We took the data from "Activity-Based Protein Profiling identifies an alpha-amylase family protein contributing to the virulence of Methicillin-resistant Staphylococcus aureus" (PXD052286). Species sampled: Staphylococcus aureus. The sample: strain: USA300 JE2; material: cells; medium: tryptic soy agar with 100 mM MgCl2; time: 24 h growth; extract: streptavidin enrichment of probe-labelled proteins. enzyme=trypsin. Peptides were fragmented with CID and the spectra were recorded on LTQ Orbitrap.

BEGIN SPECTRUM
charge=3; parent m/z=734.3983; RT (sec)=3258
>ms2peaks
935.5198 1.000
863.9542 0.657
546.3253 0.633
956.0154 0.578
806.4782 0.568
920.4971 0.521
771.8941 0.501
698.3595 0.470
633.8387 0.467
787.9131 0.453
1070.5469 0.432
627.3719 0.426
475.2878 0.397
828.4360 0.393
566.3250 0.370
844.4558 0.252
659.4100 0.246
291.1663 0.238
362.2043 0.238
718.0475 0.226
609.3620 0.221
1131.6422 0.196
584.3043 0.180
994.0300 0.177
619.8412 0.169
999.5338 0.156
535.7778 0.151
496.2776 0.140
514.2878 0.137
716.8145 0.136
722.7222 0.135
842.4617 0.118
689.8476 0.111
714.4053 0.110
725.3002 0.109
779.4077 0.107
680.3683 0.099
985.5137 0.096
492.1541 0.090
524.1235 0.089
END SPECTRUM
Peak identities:
y9: 935.5198
y6: 546.3253
y8: 806.4782
y18-H2O 2+: 920.4971
y15 2+: 787.9131
b10: 1070.5469
b6: 627.3719
y5: 475.2878
y11 2+: 566.3250
y16 2+: 844.4558
y7: 659.4100
y3: 291.1663
y4: 362.2043
b6-H2O: 609.3620
y11: 1131.6422
y19 2+: 994.0300
b5-H2O: 496.2776
b5: 514.2878
b8: 842.4617
b7: 714.4053
y15-NH3 2+: 779.4077
y13 2+: 680.3683
y19-NH3 2+: 985.5137
Ranked matches:
- TIEGLLSQNNPVEFIAIASGK (prob. 0.99)
Modified residues: none; Formula: C98H161N25O32; Intensity explained: 61%; Bond coverage: 13 of 20; Order not shown by the fragments: T1-I2, E3-L5, P11-V12, S19-K21